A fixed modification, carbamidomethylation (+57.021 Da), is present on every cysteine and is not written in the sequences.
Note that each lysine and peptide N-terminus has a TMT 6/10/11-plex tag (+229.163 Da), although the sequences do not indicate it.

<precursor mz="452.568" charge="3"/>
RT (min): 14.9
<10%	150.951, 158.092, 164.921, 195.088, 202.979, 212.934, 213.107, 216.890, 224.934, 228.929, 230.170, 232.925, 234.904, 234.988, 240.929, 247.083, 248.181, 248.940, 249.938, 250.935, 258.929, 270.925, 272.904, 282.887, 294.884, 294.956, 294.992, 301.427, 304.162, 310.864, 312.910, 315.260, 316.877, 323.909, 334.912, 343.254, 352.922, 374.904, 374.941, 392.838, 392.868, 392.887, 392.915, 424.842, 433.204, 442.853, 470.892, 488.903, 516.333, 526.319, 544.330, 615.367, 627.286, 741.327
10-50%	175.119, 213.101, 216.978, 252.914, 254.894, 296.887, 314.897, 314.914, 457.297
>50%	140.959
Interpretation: LNSANGHEER - 0.99
PTMs: only the fixed ones; Monoisotopic mass: 1354.6792 Da; Bond coverage: 8 of 9; Source protein: RNA-binding protein 39 (Rbm39, Q8VH51); Species: Mus musculus; Measured neutral mass: 1354.682 Da; Order not fixed by the main ion series: G6-H7
Ion assignments: 158.092 [y1-NH3+] | 175.119 [y1+] | 230.170 [intact tag] | 304.162 [y2+] | 315.260 [a1+] | 343.254 [b1+] | 433.204 [y3+] | 457.297 [b2+] | 516.333 [a3+] | 526.319 [b3-H2O+] | 544.330 [b3+] | 615.367 [b4+] | 627.286 [y5+] | 741.327 [y6+]

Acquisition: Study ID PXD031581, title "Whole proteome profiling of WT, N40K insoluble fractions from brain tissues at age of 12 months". The sample was sourced from Mus musculus. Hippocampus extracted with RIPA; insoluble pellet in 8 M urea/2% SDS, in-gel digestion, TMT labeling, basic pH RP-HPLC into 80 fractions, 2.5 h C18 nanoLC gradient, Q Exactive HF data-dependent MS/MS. Sample conditions: run type: fraction series; material: hippocampus; time: 12 months of age; extract: RIPA-insoluble fraction (8 M urea, 2% SDS); tmt mix: wild type and N40K transgenic; fraction: 30. Enzymatic digestion was performed using trypsin. Instrument: Q Exactive HF, HCD.